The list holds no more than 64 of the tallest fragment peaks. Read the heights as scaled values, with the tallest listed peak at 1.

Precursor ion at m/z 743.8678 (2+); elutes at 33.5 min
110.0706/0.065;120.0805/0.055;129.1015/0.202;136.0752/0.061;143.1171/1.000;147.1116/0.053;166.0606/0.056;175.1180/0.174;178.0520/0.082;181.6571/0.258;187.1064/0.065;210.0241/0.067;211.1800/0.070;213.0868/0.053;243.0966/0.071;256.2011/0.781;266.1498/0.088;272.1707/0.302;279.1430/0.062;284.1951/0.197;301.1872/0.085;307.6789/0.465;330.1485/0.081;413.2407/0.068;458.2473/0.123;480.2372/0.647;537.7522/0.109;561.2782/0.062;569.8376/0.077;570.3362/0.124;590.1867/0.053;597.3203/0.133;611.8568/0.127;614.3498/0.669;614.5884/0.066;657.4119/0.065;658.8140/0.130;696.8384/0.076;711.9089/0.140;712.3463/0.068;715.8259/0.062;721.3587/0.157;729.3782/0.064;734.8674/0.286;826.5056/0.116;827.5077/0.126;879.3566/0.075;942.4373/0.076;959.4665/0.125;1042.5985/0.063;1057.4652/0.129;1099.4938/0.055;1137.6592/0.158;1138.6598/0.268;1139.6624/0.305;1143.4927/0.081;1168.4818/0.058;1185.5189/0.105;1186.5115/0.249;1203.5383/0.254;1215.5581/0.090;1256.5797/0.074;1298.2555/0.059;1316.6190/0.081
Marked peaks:
175.1180 → y(1)
272.1707 → y(2)
614.3498 → y(4)
729.3782 → y(5)
959.4665 → y(7)
480.2372 → y(7)^2
537.7522 → y(8)^2
1203.5383 → y(9)
1316.6190 → y(10)
658.8140 → y(10)^2
284.1951 → b(2)
413.2407 → b(3)
1215.5581 → b(9)
597.3203 → y(4)-NH3
712.3463 → y(5)-NH3
942.4373 → y(7)-NH3
1057.4652 → y(8)-NH3
1185.5189 → y(9)-H2O
1186.5115 → y(9)-NH3
143.1171 → a(1)
256.2011 → a(2)
734.8674 → parent-H2O^2
Best candidate: (+57.02)-LIEDTEDWRPR (prob. 0.75)

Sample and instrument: organism=Mus musculus. Digestion: trypsin. Acquisition: HCD on Orbitrap Eclipse.